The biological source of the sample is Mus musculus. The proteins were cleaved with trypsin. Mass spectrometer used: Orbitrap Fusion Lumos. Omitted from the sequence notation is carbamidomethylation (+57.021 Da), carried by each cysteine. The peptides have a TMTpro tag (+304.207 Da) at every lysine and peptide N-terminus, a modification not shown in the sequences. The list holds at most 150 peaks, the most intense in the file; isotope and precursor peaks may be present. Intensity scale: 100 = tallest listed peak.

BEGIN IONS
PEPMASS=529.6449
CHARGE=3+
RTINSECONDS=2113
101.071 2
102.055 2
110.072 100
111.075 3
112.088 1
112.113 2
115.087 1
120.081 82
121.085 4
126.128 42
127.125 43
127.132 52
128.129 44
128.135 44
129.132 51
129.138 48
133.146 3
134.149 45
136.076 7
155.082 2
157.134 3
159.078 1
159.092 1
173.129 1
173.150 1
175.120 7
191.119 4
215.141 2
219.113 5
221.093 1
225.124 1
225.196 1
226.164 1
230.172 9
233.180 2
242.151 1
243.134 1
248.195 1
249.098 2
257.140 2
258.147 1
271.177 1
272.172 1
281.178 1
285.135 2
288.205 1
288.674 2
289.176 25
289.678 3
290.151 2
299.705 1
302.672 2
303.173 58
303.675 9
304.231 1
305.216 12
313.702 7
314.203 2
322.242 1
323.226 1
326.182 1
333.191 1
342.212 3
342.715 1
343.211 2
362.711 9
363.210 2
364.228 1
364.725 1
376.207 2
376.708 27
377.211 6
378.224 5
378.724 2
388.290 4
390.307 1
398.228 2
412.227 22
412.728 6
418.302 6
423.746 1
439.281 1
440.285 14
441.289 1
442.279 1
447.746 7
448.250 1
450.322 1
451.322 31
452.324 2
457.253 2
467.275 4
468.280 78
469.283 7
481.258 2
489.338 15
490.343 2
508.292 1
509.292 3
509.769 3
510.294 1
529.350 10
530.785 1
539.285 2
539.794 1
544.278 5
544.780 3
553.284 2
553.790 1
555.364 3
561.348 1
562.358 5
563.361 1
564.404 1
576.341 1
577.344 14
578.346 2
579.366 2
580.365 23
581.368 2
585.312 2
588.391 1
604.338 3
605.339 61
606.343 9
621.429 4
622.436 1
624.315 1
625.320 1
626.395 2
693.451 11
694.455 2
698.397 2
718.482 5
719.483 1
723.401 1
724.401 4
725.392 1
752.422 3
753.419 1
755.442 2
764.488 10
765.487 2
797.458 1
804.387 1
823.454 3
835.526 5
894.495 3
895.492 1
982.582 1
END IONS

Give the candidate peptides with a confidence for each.
YHFAALEK
Certainty: very strong, 99%

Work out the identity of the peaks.
110.072 (imm. H), 120.081 (imm. F), 468.280 (b1), 605.339 (b2), 303.173 (b2 2+), 127.132 (tag reporter), 129.132 (tag reporter), 129.138 (tag reporter), 134.149 (tag reporter), 128.135 (tag reporter), 128.129 (tag reporter), 127.125 (tag reporter), 126.128 (tag reporter), 451.322 (y1), 376.708 (b3 2+), 580.365 (y2), 412.227 (b4 2+), 440.285 (a1), 577.344 (a2), 305.216 (tag ion), 693.451 (y3), 764.488 (y4), 606.343 (b2 13C), 303.675 (b2 2+ 13C), 469.283 (b1 13C), 136.076 (imm. Y), 447.746 (b5 2+), 377.211 (b3 2+ 13C), 412.728 (b4 2+ 13C), 835.526 (y5), 219.113 (internal-FA), 562.358 (y2-H2O), 121.085 (imm. F 13C), 191.119 (internal-FA-CO), 823.454 (b4), 111.075 (imm. H 13C), 133.146 (tag reporter), 290.151 (internal-FAA), 581.368 (y2 13C), 452.324 (y1 13C), 578.346 (a2 13C), 694.455 (y3 13C), 102.055 (imm. E), 257.140 (internal-HF-CO), 215.141 (internal-LE-CO), 285.135 (internal-HF), 765.487 (y4 13C), 448.250 (b5 2+ 13C), 243.134 (internal-LE), 441.289 (a1 13C), 225.124 (internal-LE-H2O), 226.164 (y1 2+), 563.361 (y2-H2O 13C)
Likely also present: LAHELPGIK/3 at m/z 529.34, with 489.338 (b2), 564.404 (y2), 621.429 (y3), 626.395 (b3), 718.482 (y4), 755.442 (b4)